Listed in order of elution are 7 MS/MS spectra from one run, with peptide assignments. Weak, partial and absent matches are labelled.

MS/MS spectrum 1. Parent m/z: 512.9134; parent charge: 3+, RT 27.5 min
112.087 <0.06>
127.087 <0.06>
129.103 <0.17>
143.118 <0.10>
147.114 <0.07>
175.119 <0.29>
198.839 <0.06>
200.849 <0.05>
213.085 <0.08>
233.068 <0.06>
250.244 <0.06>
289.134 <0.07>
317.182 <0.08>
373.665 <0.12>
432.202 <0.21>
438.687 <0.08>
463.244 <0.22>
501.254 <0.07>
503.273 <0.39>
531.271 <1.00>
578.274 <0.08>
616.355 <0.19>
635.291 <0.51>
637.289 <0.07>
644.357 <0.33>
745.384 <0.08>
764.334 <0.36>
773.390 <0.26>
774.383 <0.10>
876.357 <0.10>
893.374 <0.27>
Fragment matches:
175.119 y(1)
463.244 y(3)
578.274 y(4)
635.291 y(5)
764.334 y(6)
893.374 y(7)
432.202 b(3)
531.271 b(4)
644.357 b(5)
773.390 b(6)
373.665 y(6)-H2O^2
876.357 y(7)-NH3
503.273 a(4)
616.355 a(5)
289.134 int. C(+57.02)K
112.087 imm(R-NH3)
Best candidate: (+57.02)-RMSVIEEGDC(+57.02)KR
Certainty: 70%
Observed mass: 1535.718 Da

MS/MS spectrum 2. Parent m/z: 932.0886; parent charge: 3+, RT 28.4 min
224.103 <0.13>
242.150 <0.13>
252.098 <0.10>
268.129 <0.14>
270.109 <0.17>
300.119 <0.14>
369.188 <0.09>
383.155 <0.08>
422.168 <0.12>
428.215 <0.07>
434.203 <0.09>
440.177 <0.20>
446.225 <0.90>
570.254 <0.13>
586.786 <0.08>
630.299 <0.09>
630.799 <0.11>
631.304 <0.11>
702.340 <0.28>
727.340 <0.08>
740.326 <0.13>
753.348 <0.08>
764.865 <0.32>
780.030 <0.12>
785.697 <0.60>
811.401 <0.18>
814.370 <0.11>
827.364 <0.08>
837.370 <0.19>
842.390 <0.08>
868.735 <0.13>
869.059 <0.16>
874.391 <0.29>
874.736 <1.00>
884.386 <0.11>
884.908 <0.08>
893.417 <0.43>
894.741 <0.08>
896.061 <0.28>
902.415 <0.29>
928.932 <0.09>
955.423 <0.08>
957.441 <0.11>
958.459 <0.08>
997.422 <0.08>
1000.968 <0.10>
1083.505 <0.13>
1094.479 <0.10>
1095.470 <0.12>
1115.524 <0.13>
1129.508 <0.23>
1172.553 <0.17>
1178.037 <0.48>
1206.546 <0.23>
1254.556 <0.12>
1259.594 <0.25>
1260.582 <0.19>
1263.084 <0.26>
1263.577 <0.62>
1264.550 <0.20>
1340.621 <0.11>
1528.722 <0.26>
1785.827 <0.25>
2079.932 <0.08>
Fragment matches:
446.225 y(4)
631.304 y(6)
702.340 y(7)
874.391 y(9)
1115.524 y(11)
1172.553 y(12)
586.786 y(12)^2
1259.594 y(13)
630.299 y(13)^2
1528.722 y(16)
764.865 y(16)^2
1785.827 y(19)
893.417 y(19)^2
928.932 y(20)^2
957.441 y(21)^2
1000.968 y(22)^2
1129.508 y(25)^2
1178.037 y(26)^2
1206.546 y(27)^2
1263.084 y(28)^2
874.736 y(29)^3
270.109 b(3)
383.155 b(4)
440.177 b(5)
428.215 y(4)-H2O
884.908 y(19)-NH3^2
1254.556 y(28)-NH3^2
252.098 b(3)-H2O
422.168 b(5)-H2O
242.150 int. P(+15.99)K
268.129 int. GPP(+15.99)
300.119 int. P(+15.99)GE
630.799 y(13)^2 isotope
1263.577 y(28)^2 isotope
Best candidate: DGPP(+15.99)GPP(+15.99)GSSGAP(+15.99)GSP(+15.99)GVSGP(+15.99)KGDAGQP(+15.99)GEK
Certainty: 75%
Observed mass: 2793.244 Da

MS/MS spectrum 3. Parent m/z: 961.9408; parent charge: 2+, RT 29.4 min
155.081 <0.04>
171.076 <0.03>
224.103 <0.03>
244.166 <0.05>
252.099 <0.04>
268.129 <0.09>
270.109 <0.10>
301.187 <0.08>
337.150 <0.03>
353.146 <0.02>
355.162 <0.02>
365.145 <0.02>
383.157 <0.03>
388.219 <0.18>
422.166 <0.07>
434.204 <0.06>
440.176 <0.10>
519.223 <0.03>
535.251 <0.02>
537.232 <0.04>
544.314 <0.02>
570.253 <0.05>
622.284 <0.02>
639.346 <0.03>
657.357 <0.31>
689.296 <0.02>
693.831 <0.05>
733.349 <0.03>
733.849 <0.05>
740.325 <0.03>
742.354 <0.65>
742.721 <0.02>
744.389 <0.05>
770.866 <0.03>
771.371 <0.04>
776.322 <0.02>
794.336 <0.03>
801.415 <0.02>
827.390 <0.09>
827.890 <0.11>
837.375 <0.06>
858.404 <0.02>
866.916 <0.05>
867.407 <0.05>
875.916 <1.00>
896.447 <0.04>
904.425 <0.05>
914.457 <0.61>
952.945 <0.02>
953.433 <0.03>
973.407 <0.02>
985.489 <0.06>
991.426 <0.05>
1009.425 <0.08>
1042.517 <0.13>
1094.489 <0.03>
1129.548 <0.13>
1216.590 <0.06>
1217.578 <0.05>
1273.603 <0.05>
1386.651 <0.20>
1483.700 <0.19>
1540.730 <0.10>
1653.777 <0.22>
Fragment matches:
244.166 y(2)
301.187 y(3)
388.219 y(4)
544.314 y(6)
657.357 y(7)
744.389 y(8)
801.415 y(9)
914.457 y(10)
985.489 y(11)
1042.517 y(12)
1129.548 y(13)
1216.590 y(14)
1273.603 y(15)
1386.651 y(16)
693.831 y(16)^2
1483.700 y(17)
742.354 y(17)^2
1540.730 y(18)
770.866 y(18)^2
1653.777 y(19)
827.390 y(19)^2
875.916 y(20)^2
904.425 y(21)^2
270.109 b(3)
383.157 b(4)
440.176 b(5)
537.232 b(6)
794.336 b(9)
1009.425 b(12)
639.346 y(7)-H2O
896.447 y(10)-H2O
733.349 y(17)-H2O^2
733.849 y(17)-NH3^2
866.916 y(20)-H2O^2
867.407 y(20)-NH3^2
252.099 b(3)-H2O
365.145 b(4)-H2O
422.166 b(5)-H2O
519.223 b(6)-H2O
689.296 b(8)-H2O
776.322 b(9)-H2O
355.162 a(4)
953.433 precursor-NH3^2
155.081 int. GP
171.076 int. P(+15.99)G
268.129 int. GPP(+15.99)
535.251 int. PP(+15.99)GPP(+15.99)G
771.371 y(18)^2 isotope
827.890 y(19)^2 isotope
Best candidate: DGPP(+15.99)GPP(+15.99)GSSGAP(+15.99)GSP(+15.99)GVSGPK
Certainty: 90%
Elemental formula: C79H123N23O33
Theoretical neutral mass: 1921.8654 Da
Observed mass: 1921.867 Da
Stretches of unproven order: G17-V18, P21-K22

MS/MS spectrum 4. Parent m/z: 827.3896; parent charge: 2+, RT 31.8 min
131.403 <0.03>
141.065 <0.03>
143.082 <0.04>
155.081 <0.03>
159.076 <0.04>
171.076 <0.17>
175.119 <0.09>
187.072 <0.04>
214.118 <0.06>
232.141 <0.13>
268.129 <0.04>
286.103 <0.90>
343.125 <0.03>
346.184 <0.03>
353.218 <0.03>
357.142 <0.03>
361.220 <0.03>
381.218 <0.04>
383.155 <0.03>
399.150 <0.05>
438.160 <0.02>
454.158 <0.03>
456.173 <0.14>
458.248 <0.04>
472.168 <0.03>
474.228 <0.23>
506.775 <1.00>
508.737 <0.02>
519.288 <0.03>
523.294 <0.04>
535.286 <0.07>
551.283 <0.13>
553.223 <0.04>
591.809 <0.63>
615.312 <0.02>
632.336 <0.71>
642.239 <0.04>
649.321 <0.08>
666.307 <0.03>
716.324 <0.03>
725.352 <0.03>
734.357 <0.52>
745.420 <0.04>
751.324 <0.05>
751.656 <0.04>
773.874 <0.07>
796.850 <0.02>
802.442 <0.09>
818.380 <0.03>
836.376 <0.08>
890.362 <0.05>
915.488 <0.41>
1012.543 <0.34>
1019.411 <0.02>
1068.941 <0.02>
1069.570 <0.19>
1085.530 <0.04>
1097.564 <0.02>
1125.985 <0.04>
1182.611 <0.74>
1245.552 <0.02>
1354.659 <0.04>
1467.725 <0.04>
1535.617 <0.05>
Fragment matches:
175.119 y(1)
361.220 y(3)
519.288 y(5)
632.336 y(6)
745.420 y(7)
802.442 y(8)
915.488 y(9)
458.248 y(9)^2
1012.543 y(10)
506.775 y(10)^2
1069.570 y(11)
535.286 y(11)^2
1182.611 y(12)
591.809 y(12)^2
649.321 y(13)^2
1354.659 y(14)
734.357 y(15)^2
187.072 b(2)
357.142 b(4)
472.168 b(5)
642.239 b(7)
615.312 y(6)-NH3
725.352 y(15)-H2O^2
454.158 b(5)-H2O
159.076 a(2)
818.380 precursor-H2O^2
143.082 int. P(+15.99)G-CO
155.081 int. GP
171.076 int. P(+15.99)G
268.129 int. P(+15.99)GP
286.103 int. P(+15.99)GD
343.125 int. GDP(+15.99)G
383.155 int. DP(+15.99)GP
399.150 int. P(+15.99)GDP(+15.99)
456.173 int. P(+15.99)GDP(+15.99)G
551.283 int. P(+15.99)GPP(+15.99)GL
553.223 int. P(+15.99)GDP(+15.99)GP
Best candidate: GEP(+15.99)GDP(+15.99)GPP(+15.99)GLP(+15.99)GTSVR
Certainty: 90%
Elemental formula: C68H108N20O28
Theoretical neutral mass: 1652.7642 Da
Observed mass: 1652.765 Da
Stretches of unproven order: G1-E2, G13-T14, S15-V16

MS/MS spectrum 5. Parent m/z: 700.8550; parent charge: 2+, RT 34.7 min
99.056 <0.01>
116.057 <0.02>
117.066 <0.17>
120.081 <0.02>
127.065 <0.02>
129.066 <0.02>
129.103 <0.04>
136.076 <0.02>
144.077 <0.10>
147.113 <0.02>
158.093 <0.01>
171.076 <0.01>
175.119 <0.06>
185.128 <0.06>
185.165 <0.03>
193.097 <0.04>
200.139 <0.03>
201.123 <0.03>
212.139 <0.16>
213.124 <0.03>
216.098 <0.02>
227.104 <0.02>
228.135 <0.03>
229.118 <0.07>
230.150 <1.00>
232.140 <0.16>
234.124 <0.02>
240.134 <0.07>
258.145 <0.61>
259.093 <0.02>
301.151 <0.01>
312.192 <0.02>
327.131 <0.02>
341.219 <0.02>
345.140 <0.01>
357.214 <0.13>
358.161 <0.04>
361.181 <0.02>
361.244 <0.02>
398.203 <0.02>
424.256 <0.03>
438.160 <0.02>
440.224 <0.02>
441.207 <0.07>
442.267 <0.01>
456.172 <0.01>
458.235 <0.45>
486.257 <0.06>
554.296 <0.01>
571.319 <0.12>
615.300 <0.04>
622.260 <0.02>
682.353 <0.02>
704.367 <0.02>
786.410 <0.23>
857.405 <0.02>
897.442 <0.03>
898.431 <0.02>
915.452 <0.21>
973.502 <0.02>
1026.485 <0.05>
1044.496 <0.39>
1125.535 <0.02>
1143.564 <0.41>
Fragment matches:
175.119 y(1)
232.140 y(2)
361.181 y(3)
458.235 y(4)
571.319 y(5)
786.410 y(7)
915.452 y(8)
1044.496 y(9)
1143.564 y(10)
258.145 b(2)
357.214 b(3)
486.257 b(4)
615.300 b(5)
158.093 y(1)-NH3
440.224 y(4)-H2O
441.207 y(4)-NH3
554.296 y(5)-NH3
682.353 y(6)-NH3
897.442 y(8)-H2O
898.431 y(8)-NH3
1026.485 y(9)-H2O
240.134 b(2)-H2O
117.066 a(1)
230.150 a(2)
201.123 int. VE-CO
216.098 int. SQ
227.104 int. PE
229.118 int. VE
259.093 int. EE
327.131 int. ESQ-H2O
345.140 int. ESQ
358.161 int. VEE
Best candidate: (+57.02)-SLVEESQLPEGR
Certainty: 70%
Observed mass: 1399.695 Da

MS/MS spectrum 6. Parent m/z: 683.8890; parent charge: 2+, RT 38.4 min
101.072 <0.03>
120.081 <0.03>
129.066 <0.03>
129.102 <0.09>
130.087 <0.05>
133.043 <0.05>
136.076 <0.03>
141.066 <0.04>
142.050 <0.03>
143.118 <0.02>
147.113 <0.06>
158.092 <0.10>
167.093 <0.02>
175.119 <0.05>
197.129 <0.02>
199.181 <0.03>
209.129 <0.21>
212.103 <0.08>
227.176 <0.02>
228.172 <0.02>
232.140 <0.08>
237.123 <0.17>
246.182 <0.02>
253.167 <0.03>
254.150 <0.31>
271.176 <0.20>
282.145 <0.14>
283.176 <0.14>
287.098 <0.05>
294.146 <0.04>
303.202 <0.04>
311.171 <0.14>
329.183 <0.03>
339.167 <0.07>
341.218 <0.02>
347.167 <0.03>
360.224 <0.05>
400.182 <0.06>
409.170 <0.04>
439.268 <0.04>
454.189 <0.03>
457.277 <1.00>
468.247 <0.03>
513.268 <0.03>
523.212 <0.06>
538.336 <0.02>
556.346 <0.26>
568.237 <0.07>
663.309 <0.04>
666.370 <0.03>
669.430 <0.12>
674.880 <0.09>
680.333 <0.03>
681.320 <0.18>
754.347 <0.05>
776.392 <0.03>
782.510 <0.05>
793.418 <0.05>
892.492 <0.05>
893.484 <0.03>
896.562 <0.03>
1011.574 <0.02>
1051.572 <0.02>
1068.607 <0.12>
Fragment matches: no ion series assigned
Best candidate: no peptide assigned
Observed mass: 1365.763 Da

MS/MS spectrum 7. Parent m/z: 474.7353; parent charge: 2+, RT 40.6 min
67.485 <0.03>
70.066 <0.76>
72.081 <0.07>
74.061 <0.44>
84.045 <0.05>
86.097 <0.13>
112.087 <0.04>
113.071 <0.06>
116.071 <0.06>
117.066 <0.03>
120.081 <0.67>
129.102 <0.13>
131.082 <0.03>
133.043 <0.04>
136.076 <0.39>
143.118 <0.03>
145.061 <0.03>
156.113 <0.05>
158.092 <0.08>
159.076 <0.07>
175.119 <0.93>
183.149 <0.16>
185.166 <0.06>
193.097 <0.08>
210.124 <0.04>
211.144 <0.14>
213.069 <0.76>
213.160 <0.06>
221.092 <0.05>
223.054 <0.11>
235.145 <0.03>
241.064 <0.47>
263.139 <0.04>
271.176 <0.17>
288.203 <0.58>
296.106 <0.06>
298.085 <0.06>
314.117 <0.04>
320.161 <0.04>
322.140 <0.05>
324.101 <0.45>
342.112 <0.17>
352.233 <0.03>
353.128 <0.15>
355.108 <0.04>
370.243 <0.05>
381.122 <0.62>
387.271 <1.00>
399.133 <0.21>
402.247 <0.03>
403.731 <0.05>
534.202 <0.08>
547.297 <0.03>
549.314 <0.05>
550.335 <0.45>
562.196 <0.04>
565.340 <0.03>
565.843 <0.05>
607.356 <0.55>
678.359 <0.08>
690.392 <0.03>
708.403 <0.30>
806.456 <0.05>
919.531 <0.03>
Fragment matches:
175.119 y(1)
288.203 y(2)
387.271 y(3)
550.335 y(4)
607.356 y(5)
708.403 y(6)
241.064 b(2)
342.112 b(3)
399.133 b(4)
562.196 b(5)
158.092 y(1)-NH3
271.176 y(2)-NH3
370.243 y(3)-NH3
690.392 y(6)-H2O
223.054 b(2)-H2O
324.101 b(3)-H2O
381.122 b(4)-H2O
213.069 a(2)
314.117 a(3)
534.202 a(5)
131.082 int. TG-CO
159.076 int. TG
185.166 int. VL-CO
193.097 int. GY-CO
213.160 int. VL
221.092 int. GY
235.145 int. YV-CO
263.139 int. YV
320.161 int. GYV
322.140 int. TGY
70.066 imm(P)
72.081 imm(V)
74.061 imm(T)
86.097 imm(L/I)
112.087 imm(R-NH3)
136.076 imm(Y)
Best candidate: C(+39.99)PTGYVLR
Certainty: 75%
Observed mass: 947.456 Da

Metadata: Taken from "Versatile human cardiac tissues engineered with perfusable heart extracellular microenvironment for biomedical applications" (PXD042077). Species sampled: Sus scrofa domesticus. Porcine hearts decellularized and processed to ECM hydrogel; bottom-up proteomics digestion; LC-MS/MS on Q Exactive HF. Experimental condition: material: decellularized heart extracellular matrix hydrogel. The digesting enzyme was trypsin. Setup: Q Exactive HF, HCD.